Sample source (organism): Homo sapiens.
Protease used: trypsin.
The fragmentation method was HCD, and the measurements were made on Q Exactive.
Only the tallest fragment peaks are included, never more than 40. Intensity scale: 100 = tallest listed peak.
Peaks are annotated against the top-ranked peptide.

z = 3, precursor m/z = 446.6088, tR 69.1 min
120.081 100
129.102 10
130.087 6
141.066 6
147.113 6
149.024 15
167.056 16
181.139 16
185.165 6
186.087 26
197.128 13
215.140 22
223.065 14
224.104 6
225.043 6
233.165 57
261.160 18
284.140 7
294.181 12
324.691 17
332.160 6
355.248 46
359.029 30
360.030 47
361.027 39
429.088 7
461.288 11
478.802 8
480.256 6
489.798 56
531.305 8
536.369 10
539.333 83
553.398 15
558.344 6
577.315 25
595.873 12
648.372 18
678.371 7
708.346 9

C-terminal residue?
Arginine, R.

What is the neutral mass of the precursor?
The expression (m/z − 1.00728) × 3 evaluates to 1336.805 Da.

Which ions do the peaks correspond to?
y1	181.139
y4	553.398
y6++	355.248
y8++	461.288
y9++	489.798
y10++	539.333
y11++	595.873
b2	261.160
y4-NH3	536.369
a2	233.165
int VP	197.128
immonium F	120.081

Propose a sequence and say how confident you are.
FLVGPDGVPLR(+6)R(+6)
Confidence: near certain, 99%